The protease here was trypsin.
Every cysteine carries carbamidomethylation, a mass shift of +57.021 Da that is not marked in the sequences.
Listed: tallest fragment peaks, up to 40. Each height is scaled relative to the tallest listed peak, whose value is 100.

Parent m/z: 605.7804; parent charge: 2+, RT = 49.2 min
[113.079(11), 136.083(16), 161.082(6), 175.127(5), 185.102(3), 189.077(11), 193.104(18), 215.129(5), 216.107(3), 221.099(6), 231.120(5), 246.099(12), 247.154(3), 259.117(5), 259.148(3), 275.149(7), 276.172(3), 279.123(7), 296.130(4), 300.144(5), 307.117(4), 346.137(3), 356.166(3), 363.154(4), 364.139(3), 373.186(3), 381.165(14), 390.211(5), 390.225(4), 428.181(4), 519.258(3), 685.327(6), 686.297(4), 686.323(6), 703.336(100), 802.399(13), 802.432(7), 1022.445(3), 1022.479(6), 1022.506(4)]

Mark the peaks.
m/z 390.211: y3 +NTR
m/z 519.258: y4 +E
m/z 703.336: y6 +PS
m/z 802.399: y7 +V
m/z 1022.479: y9 +GY
m/z 373.186: y3-NH3
m/z 685.327: y6-H2O
m/z 686.323: y6-NH3

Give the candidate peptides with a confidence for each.
GMGYVPSENTR
Confidence: confident, 99%

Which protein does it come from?
DNA-directed RNA polymerase subunit alpha (rpoA, P56001, Helicobacter pylori), residues 156 to 166.

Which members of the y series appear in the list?
y3, y4, y6, y7 and y9.

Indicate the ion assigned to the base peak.
m/z 703.336 is assigned as y6, that is, the last 6 residues (PSENTR), charge 1+.

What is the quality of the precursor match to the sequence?
Calculation gives m/z 605.7797, hence an error of +1.2 ppm.